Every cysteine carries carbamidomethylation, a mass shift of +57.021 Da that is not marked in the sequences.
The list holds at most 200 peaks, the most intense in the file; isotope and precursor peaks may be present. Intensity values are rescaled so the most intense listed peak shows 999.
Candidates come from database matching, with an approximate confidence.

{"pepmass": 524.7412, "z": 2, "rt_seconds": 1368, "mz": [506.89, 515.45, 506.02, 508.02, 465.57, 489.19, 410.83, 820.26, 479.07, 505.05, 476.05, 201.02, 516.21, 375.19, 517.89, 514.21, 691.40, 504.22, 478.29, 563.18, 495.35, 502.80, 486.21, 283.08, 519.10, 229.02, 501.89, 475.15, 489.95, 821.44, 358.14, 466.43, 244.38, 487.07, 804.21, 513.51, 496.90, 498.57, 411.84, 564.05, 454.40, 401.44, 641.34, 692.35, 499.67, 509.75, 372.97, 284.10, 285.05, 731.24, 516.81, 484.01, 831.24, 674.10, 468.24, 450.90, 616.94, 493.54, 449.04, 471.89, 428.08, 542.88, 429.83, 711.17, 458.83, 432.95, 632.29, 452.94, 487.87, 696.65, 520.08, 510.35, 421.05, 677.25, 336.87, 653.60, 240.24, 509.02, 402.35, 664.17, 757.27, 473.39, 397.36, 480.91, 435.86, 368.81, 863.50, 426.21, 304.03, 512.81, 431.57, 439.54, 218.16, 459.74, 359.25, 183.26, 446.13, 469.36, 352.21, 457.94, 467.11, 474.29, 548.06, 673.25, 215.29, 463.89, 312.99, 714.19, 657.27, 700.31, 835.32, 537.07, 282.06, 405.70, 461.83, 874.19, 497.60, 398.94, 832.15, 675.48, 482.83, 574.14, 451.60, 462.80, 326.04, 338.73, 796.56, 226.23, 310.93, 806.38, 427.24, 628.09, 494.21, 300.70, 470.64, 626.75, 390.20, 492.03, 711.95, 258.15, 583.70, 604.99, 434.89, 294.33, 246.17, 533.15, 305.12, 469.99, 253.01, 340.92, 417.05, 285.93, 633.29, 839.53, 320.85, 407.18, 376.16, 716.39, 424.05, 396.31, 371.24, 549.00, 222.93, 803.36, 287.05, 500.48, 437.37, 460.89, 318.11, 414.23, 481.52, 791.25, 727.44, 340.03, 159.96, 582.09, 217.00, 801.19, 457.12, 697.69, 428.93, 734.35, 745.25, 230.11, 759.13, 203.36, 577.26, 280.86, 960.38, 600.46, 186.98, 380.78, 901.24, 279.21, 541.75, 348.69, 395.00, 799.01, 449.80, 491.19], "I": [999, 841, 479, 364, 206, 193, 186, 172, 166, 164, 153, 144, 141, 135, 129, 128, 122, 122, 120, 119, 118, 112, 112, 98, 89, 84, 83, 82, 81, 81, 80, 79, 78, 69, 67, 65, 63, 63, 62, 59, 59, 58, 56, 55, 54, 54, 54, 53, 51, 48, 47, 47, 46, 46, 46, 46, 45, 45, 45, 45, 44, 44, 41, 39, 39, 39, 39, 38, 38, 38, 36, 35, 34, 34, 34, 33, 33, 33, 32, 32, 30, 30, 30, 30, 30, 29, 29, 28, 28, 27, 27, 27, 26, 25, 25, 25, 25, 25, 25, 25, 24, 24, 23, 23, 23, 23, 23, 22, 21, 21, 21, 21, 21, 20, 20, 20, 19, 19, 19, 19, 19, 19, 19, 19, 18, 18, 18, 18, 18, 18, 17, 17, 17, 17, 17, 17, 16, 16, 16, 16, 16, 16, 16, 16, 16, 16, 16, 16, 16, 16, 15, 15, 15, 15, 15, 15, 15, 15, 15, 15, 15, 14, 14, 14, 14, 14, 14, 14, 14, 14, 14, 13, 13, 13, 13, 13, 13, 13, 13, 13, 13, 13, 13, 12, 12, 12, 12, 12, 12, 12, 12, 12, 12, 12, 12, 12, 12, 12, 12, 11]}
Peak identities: y2 (304.03), y3 (375.19), y4 (506.02), y5 (563.18), y6 (691.40), y7 (820.26), y7^2+ (410.83), b2 (229.02), b3 (358.14), b4 (486.21), y4-NH3 (489.19), y6-H2O (673.25), b4-H2O (468.24), b6-NH3 (657.27), a2 (201.02), precursor-H2O^2+ (515.45), b3 13C (359.25), y3 13C (376.16), y5 13C (564.05), y6 13C (692.35), y7 13C (821.44)
Interpretation: DIEQGMAER (99%)
Modified residues: none | Calculated mass: 1047.4655 Da | Precursor error: +2.2 ppm | Backbone bonds with an ion: 6 of 8 | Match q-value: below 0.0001 | Observed mass: 1047.468 Da

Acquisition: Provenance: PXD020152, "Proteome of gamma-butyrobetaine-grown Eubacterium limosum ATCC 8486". Material from Eubacterium limosum was analysed. Sample details: strain: ATCC 8486; genome: CP019962.1; material: cells; treatment: gamma-butyrobetaine as growth substrate; dose: 50 mM; medium: defined anaerobic low salt medium. Digestion protease: trypsin. Acquisition was done on Orbitrap Fusion. The fragment scans are low resolution (about ±0.5 m/z).